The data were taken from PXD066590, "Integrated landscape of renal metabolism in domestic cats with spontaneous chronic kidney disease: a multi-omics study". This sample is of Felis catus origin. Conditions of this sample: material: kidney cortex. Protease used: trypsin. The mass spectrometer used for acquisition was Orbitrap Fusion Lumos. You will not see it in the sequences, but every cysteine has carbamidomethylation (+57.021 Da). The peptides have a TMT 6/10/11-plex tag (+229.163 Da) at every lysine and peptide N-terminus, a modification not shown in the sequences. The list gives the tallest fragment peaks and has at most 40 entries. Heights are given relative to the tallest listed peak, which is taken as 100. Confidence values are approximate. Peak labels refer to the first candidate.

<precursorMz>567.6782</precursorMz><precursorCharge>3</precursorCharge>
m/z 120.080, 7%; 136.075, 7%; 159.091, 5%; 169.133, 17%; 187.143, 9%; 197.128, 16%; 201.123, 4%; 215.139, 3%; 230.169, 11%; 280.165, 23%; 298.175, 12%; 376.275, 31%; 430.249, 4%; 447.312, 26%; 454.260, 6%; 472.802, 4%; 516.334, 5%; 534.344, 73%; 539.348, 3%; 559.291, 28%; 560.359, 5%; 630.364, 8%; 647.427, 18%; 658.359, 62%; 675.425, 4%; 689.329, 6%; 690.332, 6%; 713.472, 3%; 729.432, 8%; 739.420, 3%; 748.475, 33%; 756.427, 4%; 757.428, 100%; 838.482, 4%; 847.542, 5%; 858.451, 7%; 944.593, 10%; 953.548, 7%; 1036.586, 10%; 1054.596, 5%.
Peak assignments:
y1: 376.275
y2: 447.312
y3: 534.344
y4: 647.427
y5: 748.475
y6: 847.542
y7: 944.593
y7++: 472.802
b2: 430.249
b3: 559.291
b4: 658.359
b5: 757.428
b7: 953.548
b8: 1054.596
y3-H2O: 516.334
b5-H2O: 739.420
b8-H2O: 1036.586
a4: 630.364
a5: 729.432
internal-VP-CO: 169.133
internal-TI-CO: 187.143
internal-VP: 197.128
internal-VT: 201.123
internal-TI: 215.139
internal-PVT-H2O: 280.165
internal-PVT: 298.175
cleaved tag: 230.169
ID: AEEVVPVTISAK
Certainty: almost certain, 99%
PTMs: only the fixed ones | Molecular formula: C71[13C]8H135N15[15N]2O23 | Calculated mass: 1700.0126 Da | Cleavages seen: 10 of 11 | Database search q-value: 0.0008 | Neutral mass: 1700.013 Da | Peptide ends: one end was not made by the enzyme | Residues the ladder does not order: A1-E2